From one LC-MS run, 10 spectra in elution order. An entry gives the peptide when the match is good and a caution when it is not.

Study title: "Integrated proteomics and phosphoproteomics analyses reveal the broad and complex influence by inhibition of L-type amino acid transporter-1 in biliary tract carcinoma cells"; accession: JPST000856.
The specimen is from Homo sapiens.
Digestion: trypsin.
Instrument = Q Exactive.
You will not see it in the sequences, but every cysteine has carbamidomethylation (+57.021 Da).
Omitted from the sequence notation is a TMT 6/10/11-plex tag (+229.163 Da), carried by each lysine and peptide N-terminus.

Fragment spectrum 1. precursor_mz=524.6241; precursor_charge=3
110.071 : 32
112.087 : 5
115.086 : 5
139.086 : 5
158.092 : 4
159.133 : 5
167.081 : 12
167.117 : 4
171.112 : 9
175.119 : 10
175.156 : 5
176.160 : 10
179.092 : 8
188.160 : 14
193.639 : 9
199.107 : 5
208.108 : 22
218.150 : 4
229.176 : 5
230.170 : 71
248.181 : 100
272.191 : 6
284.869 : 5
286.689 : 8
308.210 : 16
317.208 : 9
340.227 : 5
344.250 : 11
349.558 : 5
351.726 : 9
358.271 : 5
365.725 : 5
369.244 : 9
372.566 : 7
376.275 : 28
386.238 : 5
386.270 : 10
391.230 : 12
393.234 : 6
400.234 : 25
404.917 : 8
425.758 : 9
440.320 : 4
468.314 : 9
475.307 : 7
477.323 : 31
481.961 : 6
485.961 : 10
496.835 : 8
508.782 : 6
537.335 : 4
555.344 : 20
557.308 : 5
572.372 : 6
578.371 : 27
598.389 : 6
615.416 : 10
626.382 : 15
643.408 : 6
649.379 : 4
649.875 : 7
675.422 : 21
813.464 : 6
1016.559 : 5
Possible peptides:
1. RVSASS(ph)PTTK, probable
2. RVSAS(ph)SPTTK, unlikely
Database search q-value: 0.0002
Matched peaks for the first candidate: whole tag (230.170), y2+ (477.323), y1+ (376.275), y3+ (578.371), b6-H3PO4++ (400.234), y4+ (675.422), b3-NH3+ (555.344), b4-NH3+ (626.382), b1+ (386.270), a4+ (615.416), b2-NH3+ (468.314), b1++ (193.639), b3++ (286.689), b3+ (572.372), b4+ (643.408), immonium R-NH3 (112.087), b5++ (365.725)

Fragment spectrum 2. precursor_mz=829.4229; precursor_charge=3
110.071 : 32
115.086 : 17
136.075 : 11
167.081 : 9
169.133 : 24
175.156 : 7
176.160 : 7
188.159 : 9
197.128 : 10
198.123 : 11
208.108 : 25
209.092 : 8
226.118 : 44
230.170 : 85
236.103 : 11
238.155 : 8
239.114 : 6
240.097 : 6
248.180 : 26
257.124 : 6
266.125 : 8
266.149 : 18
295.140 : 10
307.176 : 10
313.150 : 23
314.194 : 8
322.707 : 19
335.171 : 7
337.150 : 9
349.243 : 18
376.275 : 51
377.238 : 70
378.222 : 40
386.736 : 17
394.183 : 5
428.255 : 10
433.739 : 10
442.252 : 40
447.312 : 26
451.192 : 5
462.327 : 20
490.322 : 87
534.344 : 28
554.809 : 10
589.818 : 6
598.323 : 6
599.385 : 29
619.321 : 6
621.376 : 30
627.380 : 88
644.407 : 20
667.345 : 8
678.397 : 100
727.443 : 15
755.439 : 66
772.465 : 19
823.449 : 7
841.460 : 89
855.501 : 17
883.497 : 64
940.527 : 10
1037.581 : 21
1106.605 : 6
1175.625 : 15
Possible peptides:
1. FIHQQPQSSS(ph)PVYGSSAK, probable
2. FIHQQPQSS(ph)SPVYGSSAK, unlikely
Matched peaks for the first candidate: y5+ (678.397), y6+ (841.460), b3+ (627.380), b2+ (490.322), whole tag (230.170), b1+ (377.238), b4+ (755.439), b5+ (883.497), y1+ (376.275), internal QP (226.118), b5++ (442.252), b4++ (378.222), immonium H (110.071), y4+ (621.376), a3+ (599.385), y3+ (534.344), y2+ (447.312), internal PV-CO (169.133), internal PQS (313.150), y8+ (1037.581), a2+ (462.327), a1+ (349.243), a5+ (855.501), a4+ (727.443), internal QP-CO (198.123), immonium Y (136.075), b7++ (554.809), b5-NH3++ (433.739), y7+ (940.527), internal PQS-H2O (295.140), internal PV (197.128), b3++ (314.194), internal HQ (266.125), y6-H2O+ (823.449), y9-H3PO4+ (1106.605), internal QQ (257.124), b8++ (598.323), internal HQQ (394.183)

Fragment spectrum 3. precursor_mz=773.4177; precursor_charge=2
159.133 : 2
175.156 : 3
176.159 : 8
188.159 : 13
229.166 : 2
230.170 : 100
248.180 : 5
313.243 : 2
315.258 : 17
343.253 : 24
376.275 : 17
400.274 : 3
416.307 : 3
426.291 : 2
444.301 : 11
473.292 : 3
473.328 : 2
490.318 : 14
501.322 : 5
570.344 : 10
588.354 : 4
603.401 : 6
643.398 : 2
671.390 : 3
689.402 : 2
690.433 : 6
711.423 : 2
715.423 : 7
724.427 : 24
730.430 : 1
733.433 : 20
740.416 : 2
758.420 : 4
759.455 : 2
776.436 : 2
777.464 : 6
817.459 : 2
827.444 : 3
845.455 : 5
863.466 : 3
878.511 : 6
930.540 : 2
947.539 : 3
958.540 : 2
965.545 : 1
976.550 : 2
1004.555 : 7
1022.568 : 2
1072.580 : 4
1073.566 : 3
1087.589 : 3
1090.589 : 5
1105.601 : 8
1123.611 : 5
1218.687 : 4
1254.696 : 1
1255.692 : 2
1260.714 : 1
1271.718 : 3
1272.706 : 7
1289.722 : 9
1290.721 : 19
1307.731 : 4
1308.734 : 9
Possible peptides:
1. LTGS(ph)TSSLNK, likely
2. LTGSTS(ph)SLNK, unlikely
3. LTGST(ph)SSLNK, unlikely
Matched peaks for the first candidate: whole tag (230.170), b1+ (343.253), prec-H3PO4++ (724.427), y1+ (376.275), a1+ (315.258), y2+ (490.318), b2+ (444.301), b4-H3PO4+ (570.344), y9-H3PO4+ (1105.601), y8-H3PO4+ (1004.555), y3+ (603.401), y6+ (878.511), y4+ (690.433), y5+ (777.464), b7-H3PO4+ (845.455), b3+ (501.322), b9-H3PO4+ (1072.580), b6-H3PO4+ (758.420), b5-H3PO4+ (671.390), a2+ (416.307), y2-NH3+ (473.292), y7-H3PO4+ (947.539), b8-H3PO4+ (958.540), b2-H2O+ (426.291), y5-H2O+ (759.455), a3+ (473.328)

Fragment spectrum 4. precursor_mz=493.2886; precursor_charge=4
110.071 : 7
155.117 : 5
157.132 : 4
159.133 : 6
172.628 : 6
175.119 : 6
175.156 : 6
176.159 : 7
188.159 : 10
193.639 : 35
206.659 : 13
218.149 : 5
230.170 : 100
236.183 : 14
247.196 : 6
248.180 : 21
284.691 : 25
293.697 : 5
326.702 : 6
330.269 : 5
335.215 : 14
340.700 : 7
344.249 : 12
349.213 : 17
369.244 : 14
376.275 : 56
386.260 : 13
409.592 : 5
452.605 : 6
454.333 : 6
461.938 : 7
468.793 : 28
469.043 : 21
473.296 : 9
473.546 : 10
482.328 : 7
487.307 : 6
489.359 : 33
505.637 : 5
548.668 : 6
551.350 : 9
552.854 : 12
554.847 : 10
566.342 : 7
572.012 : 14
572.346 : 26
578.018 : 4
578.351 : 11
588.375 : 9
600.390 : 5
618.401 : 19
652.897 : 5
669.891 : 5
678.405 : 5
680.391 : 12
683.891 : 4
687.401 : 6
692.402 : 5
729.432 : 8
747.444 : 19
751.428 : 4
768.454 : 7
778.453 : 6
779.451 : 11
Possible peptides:
1. RIS(ph)EAKEELK, confident
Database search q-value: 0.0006
Matched peaks: whole tag (230.170), y1+ (376.275), b1++ (193.639), y2+ (489.359), prec-H3PO4++++ (468.793), b3-H3PO4++ (284.691), prec-H3PO4++++ M+1 (469.043), y3+ (618.401), y4+ (747.444), b4-H3PO4++ (349.213), y5++ (552.854), y6++ (588.375), y4-H2O+ (729.432), b2-NH3+ (482.328), b5-H3PO4+ (768.454), y8-H3PO4++ (687.401), b8-H3PO4++ (692.402), y7++ (652.897), y3-H2O+ (600.390)

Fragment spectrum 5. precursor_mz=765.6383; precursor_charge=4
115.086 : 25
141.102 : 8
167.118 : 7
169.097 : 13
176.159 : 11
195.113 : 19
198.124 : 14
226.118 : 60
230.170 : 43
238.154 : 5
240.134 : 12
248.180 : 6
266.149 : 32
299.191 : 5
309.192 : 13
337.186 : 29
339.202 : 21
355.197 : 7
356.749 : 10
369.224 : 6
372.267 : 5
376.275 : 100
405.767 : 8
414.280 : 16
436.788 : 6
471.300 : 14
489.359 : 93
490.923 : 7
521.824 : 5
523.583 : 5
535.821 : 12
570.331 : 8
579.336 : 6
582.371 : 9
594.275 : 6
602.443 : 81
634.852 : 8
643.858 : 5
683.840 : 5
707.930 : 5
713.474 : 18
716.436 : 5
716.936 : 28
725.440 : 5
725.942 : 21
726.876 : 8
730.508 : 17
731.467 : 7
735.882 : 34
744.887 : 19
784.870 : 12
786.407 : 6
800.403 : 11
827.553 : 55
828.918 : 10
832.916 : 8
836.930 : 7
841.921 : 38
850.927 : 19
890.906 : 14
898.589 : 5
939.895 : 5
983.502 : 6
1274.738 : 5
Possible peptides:
1. KRES(ph)ESESDET(ph)PPAAPQLIK, likely
2. KRES(ph)ESES(ph)DETPPAAPQLIK, unlikely
Matched peaks for the first candidate: y1+ (376.275), y2+ (489.359), y3+ (602.443), internal PQ (226.118), y5+ (827.553), whole tag (230.170), internal PPA (266.149), internal PPAA (337.186), internal PQL (339.202), b9-H3PO4++ (744.887), internal PP (195.113), y4-NH3+ (713.474), y4+ (730.508), y5++ (414.280), internal PQ-CO (198.124), b4-H3PO4++ (471.300), internal PA (169.097), b9-H2O++ (784.870), internal PAA (240.134), b5-H3PO4++ (535.821), y9++ (582.371), internal PA-CO (141.102), y5-NH3++ (405.767), internal PP-CO (167.118), b3++ (436.788), b6-H3PO4++ (579.336), b7-H2O++ (683.840), y6+ (898.589), b11-H2O++ (939.895), b7-H3PO4++ (643.858), b2++ (372.267)

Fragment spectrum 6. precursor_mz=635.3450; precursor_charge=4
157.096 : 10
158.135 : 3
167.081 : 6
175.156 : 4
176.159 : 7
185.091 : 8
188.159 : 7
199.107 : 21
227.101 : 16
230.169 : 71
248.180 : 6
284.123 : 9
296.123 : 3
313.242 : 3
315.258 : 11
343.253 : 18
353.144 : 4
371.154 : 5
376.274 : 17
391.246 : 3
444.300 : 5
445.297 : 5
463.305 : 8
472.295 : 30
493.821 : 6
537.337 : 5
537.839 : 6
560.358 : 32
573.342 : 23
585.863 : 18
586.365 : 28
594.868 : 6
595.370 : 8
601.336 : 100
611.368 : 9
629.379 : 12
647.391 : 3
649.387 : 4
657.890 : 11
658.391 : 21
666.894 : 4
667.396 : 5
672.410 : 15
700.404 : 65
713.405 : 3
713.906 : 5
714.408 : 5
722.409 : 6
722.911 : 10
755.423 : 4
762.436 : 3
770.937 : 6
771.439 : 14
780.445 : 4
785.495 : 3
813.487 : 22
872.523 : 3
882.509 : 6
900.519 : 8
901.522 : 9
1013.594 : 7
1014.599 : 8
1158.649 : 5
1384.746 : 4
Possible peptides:
1. IEEVLSPEGSPSKS(ph)PSK, probable
2. IEEVLSPEGSPS(ph)KSPSK, unlikely
Matched peaks for the first candidate: b3+ (601.336), whole tag (230.169), b4+ (700.404), y3+ (560.358), b2+ (472.295), a3+ (573.342), b5+ (813.487), internal PE-CO (199.107), y7-H3PO4++ (585.863), b1+ (343.253), y1+ (376.274), internal PE (227.101), a4+ (672.410), y4-H3PO4+ (629.379), a1+ (315.258), y9-H3PO4++ (657.890), internal SP-CO (157.096), internal PEG (284.123), b6+ M+1 (901.522), y2+ (463.305), b6+ (900.519), internal SP (185.091), internal SP-H2O (167.081), b6-H2O+ (882.509), y11-H3PO4++ (770.937), y6-H3PO4++ M+1 (537.839), y5-H3PO4++ (493.821), y10-H3PO4++ (722.409), y2-H2O+ (445.297), y6-H3PO4++ (537.337), internal SPEG (371.154), a2+ (444.300), a6+ (872.523), a5+ (785.495)

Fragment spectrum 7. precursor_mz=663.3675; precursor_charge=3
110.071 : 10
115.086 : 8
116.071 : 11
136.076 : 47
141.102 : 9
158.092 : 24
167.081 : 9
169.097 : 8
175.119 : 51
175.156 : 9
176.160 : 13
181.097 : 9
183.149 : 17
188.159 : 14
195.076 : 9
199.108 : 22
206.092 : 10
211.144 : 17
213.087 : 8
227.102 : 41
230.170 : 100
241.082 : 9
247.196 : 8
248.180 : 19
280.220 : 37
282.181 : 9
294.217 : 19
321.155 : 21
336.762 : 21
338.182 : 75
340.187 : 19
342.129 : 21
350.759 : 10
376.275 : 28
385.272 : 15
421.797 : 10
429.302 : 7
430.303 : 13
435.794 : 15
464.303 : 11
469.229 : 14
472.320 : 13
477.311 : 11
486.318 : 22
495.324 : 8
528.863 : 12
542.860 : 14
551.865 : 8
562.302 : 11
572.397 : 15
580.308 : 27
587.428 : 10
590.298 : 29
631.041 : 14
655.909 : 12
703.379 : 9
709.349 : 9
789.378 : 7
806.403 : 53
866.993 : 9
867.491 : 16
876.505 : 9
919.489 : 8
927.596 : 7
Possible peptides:
1. KLS(ph)TTLPEIEYR, probable
2. KLST(ph)TLPEIEYR, unlikely
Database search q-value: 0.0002
Matched peaks for the first candidate: whole tag (230.170), y2+ (338.182), y6+ (806.403), y1+ (175.119), immonium Y (136.076), y4+ (580.308), y1-NH3+ (158.092), b5-H3PO4++ (486.318), y2-NH3+ (321.155), b1++ (294.217), internal LPE (340.187), b3-H3PO4++ (385.272), b4-H3PO4++ (435.794), internal PEIE (469.229), b6-H3PO4++ (542.860), b8-H3PO4++ (655.909), y4-H2O+ (562.302), b1+ (587.428), b2++ (350.759), y5+ (709.349), y7+ (919.489), y6-NH3+ (789.378)

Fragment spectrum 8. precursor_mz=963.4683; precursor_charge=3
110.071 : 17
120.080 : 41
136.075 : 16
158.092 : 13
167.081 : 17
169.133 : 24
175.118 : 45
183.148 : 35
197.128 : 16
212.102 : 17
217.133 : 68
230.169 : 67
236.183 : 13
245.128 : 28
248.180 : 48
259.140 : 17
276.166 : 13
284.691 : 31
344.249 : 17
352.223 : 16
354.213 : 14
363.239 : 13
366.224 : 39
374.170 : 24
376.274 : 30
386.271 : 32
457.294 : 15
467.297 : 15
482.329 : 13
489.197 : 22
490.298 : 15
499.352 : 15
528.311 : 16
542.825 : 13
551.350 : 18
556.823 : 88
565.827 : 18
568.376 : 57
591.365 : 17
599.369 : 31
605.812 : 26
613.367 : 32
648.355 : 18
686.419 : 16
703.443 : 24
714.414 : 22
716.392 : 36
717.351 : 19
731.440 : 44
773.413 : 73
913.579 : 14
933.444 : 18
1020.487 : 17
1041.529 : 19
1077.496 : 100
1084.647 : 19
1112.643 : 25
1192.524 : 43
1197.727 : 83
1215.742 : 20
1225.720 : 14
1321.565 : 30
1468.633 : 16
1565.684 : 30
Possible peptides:
1. RLS(ph)YPLGGGLPFEDGSCGPETLTR, confident
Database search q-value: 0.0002
Matched peaks: y10+ (1077.496), b9-H3PO4++ (556.823), y7+ (773.413), internal PF-CO (217.133), whole tag (230.169), b3-H3PO4+ (568.376), y1+ (175.118), b4-H3PO4+ (731.440), y11+ (1192.524), immonium F (120.080), b4-H3PO4++ (366.224), y6+ (716.392), b1+ (386.271), b10-H3PO4++ (613.367), b3-H3PO4++ (284.691), y14+ (1565.684), y12+ (1321.565), internal PF (245.128), b9++ (605.812), b9-H3PO4+ (1112.643), internal PFE (374.170), internal PFED (489.197), y8+ (933.444), y2-NH3+ (259.140), b8-H3PO4++ (528.311), y13+ (1468.633), immonium Y (136.075), b2+ (499.352), y4+ (490.298), b10-H3PO4+ (1225.720), y1-NH3+ (158.092), y2+ (276.166), b2-NH3+ (482.329)

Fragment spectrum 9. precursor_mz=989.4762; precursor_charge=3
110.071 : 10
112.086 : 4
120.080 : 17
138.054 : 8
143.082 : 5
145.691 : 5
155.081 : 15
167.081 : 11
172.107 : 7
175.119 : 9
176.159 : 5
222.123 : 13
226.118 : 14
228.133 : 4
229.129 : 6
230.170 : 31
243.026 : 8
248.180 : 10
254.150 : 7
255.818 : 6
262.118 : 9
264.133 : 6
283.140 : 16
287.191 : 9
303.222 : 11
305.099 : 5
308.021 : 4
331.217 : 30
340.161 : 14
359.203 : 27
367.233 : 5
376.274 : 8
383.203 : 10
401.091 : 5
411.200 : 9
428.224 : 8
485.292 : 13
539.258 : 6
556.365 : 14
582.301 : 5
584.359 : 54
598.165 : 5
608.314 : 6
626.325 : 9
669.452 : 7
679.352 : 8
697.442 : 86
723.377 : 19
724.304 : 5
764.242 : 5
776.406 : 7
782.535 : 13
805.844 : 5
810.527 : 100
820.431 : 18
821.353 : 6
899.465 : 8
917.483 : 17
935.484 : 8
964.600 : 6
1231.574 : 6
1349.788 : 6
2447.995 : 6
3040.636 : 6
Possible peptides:
1. TPGVLLPGAGGAAGFGMTS(ph)PPPPTS(ph)PSR, likely
2. TPGVLLPGAGGAAGFGMT(ph)SPPPPTS(ph)PSR, unlikely
Matched peaks for the first candidate: b6+ (810.527), b5+ (697.442), b4+ (584.359), whole tag (230.170), b1+ (331.217), y3+ (359.203), y7-H3PO4+ (723.377), y8-H3PO4+ (820.431), y9-H3PO4+ (917.483), immonium F (120.080), internal PGAG (283.140), internal PG (155.081), internal PGA (226.118), internal PGAGG (340.161), a4+ (556.365), b3+ (485.292), a6+ (782.535), a1+ (303.222), internal GFG (262.118), y1+ (175.119), y6-H3PO4+ (626.325), internal PGAGGA (411.200), y4-H3PO4+ (428.224), a5+ (669.452), internal PGV (254.150), y7+ (821.353), b8+ (964.600), internal PGVL (367.233), y6+ (724.304), internal AA (143.082), immonium R-NH3 (112.086)

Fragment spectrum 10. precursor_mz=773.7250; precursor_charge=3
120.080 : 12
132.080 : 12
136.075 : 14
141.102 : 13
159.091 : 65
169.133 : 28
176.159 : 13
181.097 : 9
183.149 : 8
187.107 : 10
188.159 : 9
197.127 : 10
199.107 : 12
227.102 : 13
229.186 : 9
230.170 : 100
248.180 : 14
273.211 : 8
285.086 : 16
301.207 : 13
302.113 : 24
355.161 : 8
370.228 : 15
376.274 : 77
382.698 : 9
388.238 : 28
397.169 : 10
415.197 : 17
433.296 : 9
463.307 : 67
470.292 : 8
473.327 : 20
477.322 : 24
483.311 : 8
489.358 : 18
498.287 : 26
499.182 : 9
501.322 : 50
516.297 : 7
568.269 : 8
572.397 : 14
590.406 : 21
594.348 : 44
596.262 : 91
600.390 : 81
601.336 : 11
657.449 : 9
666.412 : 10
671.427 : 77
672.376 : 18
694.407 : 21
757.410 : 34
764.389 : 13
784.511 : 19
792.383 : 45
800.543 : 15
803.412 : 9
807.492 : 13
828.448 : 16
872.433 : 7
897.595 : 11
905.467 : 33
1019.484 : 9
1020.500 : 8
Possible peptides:
1. LEEAMSELTM(ox)PSS(ph)VLK, possible
2. LEEAMSELTM(ox)PS(ph)SVLK, unlikely
3. LEEAMS(ph)ELTM(ox)PSSVLK, unlikely
4. LEEAMSELT(ph)M(ox)PSSVLK, unlikely
Matched peaks for the first candidate: whole tag (230.170), y1+ (376.274), b4+ (672.376), y2+ (489.358), b3+ (601.336), y4-H3PO4+ (657.449), b5+ (803.412), b7+ (1019.484), b6-H2O+ (872.433)